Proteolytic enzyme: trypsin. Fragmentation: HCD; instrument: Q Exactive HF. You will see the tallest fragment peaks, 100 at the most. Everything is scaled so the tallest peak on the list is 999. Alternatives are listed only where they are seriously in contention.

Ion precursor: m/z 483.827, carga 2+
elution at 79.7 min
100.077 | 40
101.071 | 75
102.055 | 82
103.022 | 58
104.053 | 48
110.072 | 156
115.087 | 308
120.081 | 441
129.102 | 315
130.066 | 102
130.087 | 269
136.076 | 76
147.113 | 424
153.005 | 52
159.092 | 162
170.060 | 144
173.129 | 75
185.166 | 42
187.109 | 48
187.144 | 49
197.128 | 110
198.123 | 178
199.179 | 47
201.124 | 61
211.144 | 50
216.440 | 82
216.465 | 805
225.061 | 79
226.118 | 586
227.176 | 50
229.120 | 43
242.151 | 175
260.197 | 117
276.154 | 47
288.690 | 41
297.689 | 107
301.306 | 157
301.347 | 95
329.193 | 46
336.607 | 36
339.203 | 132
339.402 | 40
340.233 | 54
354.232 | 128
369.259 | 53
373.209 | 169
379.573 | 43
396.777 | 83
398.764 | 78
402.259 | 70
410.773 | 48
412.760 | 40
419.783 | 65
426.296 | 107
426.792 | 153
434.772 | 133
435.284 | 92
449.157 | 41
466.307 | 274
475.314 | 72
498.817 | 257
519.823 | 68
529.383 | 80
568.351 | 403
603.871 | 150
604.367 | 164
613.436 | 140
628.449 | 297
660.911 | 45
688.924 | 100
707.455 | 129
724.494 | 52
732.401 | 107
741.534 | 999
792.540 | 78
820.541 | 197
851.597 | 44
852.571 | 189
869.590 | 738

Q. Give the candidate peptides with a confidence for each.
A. PQLVRILK
P(correct): 99%

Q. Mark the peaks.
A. 147.113 = y1+; 260.197 = y2+; 529.383 = y4+; 628.449 = y5+; 741.534 = y6+; 869.590 = y7+; 226.118 = b2+; 339.203 = b3+; 297.689 = b5++; 707.455 = b6+; 354.232 = b6++; 820.541 = b7+; 410.773 = b7++; 129.102 = y1-H2O+; 130.087 = y1-NH3+; 852.571 = y7-NH3+; 402.259 = b7-NH3++; 198.123 = a2+; 792.540 = a7+; 475.314 = p-NH3++; 199.179 = internal IL-CO; 227.176 = internal IL; 242.151 = internal QL; 369.259 = internal LVR; 101.071 = Q immonium

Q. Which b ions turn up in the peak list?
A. b2, b3, b5, b6 and b7.

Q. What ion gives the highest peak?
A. m/z 741.534 corresponds to y6+, i.e. the last 6 residues (LVRILK), charge 1+.

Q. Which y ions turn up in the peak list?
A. y1, y2, y4, y5, y6 and y7.

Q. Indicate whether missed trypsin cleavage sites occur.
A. missed=1; after R5.